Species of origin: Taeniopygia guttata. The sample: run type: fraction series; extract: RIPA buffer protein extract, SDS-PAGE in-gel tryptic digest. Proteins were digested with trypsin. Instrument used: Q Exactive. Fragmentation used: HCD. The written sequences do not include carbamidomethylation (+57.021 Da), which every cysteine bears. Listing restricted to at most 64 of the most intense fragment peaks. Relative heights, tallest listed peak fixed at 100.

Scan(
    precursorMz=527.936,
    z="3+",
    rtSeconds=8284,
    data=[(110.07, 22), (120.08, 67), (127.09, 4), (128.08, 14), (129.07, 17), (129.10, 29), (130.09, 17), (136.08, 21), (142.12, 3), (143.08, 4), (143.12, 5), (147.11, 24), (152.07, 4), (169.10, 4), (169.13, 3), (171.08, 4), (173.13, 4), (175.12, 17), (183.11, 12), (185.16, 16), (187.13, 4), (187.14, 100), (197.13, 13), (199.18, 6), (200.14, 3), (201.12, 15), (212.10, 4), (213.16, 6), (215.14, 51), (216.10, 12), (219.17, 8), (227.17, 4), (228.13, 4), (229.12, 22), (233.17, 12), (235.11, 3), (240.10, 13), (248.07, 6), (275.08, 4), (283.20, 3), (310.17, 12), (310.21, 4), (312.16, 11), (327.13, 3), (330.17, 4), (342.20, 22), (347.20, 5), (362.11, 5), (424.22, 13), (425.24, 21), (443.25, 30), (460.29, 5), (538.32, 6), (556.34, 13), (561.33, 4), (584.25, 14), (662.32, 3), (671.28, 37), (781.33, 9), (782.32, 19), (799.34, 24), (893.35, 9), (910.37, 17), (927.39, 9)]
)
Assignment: TLLDLVQQSCNYK
Match confidence: very high
Alternatives: n/a
Calculated mass: 1580.7868 Da
What each peak is:
187.14: a2
215.14: b2
671.28: y5
443.25: b4
129.10: y1-H2O
147.11: y1
799.34: y6
342.20: int(LLD)
229.12: int(LD)
136.08: imm Y
425.24: b4-H2O
782.32: y6-NH3
910.37: y7-NH3
130.09: y1-NH3
185.16: int(LV-CO)
201.12: int(LD-CO)
584.25: y4
556.34: b5
197.13: b2-H2O
424.22: y3
310.17: y2
216.10: int(QS)
927.39: y7
781.33: y6-H2O
538.32: b5-H2O
213.16: int(LV)
199.18: int(LL-CO)
248.07: int(SC)
362.11: int(SCN)
228.13: int(VQ)
227.17: int(LL)
310.21: b3-H2O
275.08: int(CN)
200.14: int(VQ-CO)